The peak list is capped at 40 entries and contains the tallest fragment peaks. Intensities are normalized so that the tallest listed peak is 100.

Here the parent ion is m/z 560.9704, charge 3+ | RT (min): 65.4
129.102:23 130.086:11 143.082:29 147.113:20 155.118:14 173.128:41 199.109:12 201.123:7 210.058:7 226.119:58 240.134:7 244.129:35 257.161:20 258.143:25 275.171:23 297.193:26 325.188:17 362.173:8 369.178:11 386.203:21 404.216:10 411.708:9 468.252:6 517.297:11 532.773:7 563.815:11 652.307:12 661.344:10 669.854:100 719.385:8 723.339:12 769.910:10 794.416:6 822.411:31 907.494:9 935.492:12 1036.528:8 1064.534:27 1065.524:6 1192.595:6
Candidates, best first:
1) AATVPDRAPDAVIEQK (99%)
Formula: C72H121N21O25 | Matched intensity: 70% | Bonds covered: 9 of 15 | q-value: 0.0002 | Order taken from the database: P5-D6, R7-A11
Marked peaks: 129.10 y1-H2O, 130.09 y1-NH3, 143.08 b2, 147.11 y1, 173.13 int TV-CO, 201.12 int TV, 226.12 b3-H2O, 244.13 b3, 257.16 y2-H2O, 258.14 y2-NH3, 275.17 y2, 325.19 b4-H2O, 386.20 y3-H2O, 404.22 y3, 517.30 y4, 563.82 y10++, 652.31 int PDRAPD, 661.34 y12-NH3++, 669.85 y12++, 719.39 y13++, 769.91 y14++, 1065.52 b11

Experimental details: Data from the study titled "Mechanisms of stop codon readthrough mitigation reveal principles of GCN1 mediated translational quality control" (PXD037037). Species listed for the study: Caenorhabditis elegans and Homo sapiens. Digestion was done with trypsin. MS2 spectra: HCD, acquired on Q Exactive HF.